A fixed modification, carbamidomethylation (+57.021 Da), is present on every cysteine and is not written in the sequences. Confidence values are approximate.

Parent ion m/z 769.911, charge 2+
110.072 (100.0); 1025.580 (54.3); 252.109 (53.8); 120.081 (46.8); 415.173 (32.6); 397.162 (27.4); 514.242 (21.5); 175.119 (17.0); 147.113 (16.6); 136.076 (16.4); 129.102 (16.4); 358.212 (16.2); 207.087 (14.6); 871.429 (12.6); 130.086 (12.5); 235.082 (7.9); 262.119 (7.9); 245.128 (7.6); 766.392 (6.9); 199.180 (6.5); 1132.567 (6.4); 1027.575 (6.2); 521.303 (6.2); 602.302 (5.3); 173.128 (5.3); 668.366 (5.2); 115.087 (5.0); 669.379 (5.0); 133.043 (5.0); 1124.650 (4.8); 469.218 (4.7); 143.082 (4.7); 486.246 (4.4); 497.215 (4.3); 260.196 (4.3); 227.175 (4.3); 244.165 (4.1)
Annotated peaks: 110.072 is Imm-H; 120.081 is Imm-F; 129.102 is y1-H2O; 130.086 is y1-NH3; 136.076 is Imm-Y; 147.113 is y1; 235.082 is b2-NH3; 245.128 is int(PF); 252.109 is b2; 260.196 is y2; 262.119 is int(FN); 358.212 is int(PFL); 397.162 is b3-H2O; 415.173 is b3; 486.246 is a4; 497.215 is b4-NH3; 514.242 is b4; 521.303 is y4; 668.366 is y5; 766.392 is int(PFLFNF); 871.429 is b7; 1025.580 is y8; 1124.650 is y9; 1132.567 is b9
What it could be:
1. HNYVPFLFNFLK: 99%
Monoisotopic mass: 1537.8082 Da
Order taken from the database: H1-N2, P5-L7

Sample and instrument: Digestion: trypsin. Acquired on Q Exactive.